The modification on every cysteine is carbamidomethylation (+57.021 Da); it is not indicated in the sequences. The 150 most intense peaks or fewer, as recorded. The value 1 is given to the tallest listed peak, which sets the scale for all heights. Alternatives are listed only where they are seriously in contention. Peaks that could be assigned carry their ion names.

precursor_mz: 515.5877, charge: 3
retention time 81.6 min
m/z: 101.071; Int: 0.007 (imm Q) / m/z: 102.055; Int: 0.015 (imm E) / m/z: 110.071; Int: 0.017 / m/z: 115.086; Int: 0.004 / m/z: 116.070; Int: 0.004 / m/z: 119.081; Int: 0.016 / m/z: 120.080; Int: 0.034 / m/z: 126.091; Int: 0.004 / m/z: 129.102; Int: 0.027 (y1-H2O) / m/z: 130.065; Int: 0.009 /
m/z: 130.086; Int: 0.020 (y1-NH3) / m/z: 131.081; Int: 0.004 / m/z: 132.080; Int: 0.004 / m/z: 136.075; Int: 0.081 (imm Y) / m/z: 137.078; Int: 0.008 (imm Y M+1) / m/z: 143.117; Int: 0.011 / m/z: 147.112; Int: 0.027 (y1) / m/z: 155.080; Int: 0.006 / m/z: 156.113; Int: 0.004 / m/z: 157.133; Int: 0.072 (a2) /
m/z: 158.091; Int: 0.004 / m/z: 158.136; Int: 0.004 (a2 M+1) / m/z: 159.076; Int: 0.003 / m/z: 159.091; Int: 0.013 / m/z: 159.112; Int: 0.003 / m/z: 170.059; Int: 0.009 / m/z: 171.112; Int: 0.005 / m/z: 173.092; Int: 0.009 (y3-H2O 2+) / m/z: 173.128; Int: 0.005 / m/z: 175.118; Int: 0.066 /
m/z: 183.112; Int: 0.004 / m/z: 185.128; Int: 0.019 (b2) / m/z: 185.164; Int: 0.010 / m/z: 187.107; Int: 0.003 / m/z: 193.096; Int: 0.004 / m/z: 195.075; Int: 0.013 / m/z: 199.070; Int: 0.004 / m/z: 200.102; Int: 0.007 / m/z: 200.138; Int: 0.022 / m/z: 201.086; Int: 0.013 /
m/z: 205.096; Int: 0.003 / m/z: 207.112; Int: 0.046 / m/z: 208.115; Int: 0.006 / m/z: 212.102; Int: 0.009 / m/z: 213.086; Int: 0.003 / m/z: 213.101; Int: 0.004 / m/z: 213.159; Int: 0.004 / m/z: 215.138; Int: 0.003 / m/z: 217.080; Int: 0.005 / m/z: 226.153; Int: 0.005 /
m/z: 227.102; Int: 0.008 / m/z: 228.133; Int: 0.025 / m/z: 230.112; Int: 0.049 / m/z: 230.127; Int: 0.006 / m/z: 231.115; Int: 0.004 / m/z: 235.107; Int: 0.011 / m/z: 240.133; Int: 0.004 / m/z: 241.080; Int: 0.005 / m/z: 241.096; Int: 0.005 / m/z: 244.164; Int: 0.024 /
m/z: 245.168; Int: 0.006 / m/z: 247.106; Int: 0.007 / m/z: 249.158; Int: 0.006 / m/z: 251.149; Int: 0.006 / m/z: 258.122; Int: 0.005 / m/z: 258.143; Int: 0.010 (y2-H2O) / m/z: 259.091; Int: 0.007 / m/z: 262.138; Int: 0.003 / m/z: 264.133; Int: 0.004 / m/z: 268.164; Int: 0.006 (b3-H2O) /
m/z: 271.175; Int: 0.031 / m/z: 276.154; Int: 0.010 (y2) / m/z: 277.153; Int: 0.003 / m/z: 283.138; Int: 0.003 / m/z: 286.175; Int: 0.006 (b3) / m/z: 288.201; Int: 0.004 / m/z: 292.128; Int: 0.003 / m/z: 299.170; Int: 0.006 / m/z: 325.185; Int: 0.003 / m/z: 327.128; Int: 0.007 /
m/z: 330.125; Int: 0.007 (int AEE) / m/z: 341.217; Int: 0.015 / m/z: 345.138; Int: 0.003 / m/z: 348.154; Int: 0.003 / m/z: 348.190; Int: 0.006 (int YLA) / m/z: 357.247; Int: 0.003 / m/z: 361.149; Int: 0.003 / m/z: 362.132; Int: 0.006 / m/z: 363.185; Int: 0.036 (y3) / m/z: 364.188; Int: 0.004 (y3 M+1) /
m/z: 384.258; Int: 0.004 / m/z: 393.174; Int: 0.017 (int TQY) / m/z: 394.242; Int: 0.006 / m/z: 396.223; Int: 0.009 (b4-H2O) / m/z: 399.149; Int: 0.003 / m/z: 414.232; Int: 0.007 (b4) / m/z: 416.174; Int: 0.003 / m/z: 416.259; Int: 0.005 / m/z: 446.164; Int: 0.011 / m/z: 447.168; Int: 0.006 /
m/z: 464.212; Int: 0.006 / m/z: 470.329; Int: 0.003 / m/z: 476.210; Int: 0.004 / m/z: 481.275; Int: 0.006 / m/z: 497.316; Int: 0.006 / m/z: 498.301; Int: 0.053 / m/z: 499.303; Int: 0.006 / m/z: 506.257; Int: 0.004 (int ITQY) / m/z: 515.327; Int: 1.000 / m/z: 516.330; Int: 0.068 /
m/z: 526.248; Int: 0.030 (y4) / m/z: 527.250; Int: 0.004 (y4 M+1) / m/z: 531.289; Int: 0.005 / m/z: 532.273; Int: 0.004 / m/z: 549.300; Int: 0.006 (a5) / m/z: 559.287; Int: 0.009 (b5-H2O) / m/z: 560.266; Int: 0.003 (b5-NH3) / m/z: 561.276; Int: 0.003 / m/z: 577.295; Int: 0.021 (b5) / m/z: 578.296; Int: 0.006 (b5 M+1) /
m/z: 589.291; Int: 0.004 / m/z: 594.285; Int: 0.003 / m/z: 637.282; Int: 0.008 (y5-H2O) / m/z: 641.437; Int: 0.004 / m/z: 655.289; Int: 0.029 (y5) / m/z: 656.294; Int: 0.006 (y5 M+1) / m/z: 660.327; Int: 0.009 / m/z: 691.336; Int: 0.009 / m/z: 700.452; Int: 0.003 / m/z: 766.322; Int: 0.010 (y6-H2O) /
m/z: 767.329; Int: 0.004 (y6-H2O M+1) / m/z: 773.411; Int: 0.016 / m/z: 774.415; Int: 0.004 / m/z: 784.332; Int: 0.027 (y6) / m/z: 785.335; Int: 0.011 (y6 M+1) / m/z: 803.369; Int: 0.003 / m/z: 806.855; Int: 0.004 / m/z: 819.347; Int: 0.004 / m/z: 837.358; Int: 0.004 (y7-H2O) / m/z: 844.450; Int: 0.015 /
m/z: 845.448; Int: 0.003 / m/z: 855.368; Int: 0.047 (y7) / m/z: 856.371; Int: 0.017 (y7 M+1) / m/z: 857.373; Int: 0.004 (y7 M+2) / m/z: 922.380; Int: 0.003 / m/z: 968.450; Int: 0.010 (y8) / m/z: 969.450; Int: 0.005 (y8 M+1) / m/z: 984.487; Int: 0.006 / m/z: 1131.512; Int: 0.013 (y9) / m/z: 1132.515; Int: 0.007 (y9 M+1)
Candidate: AITQYLAEEYSEK
ID confidence: 99%
Mods: none
Molecular formula: C69H105N15O25
Error: +0.4 ppm
Matched intensity: 26%
Backbone bonds with an ion: 11 of 12
Observed mass: 1543.741 Da
Stretches of unproven order: A1-I2

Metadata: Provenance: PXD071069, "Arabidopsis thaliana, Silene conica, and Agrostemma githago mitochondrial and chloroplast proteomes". The study asks how loss of mitochondrial tRNA and ribosomal protein genes has reshaped the mitochondrial translation machinery, by comparing proteomes of purified mitochondria, purified chloroplasts and total leaf tissue across flowering plants with different mitochondrial gene content. Two biological replicates were taken per species and sample type. This subset holds the Arabidopsis thaliana purified chloroplast replicates. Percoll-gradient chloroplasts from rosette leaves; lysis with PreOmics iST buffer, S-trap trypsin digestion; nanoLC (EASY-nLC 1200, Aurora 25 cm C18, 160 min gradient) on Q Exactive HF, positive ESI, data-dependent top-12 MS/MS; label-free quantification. Sample details: organism: Arabidopsis thaliana; strain: Col-0; material: purified chloroplasts from rosette leaves; time: about 9 weeks after sowing; medium: potting mix, short day (10 h light); extract: PreOmics iST lysis, S-trap tryptic digest. Digestion protease: trypsin. Which instrument and fragmentation? Q Exactive HF and HCD.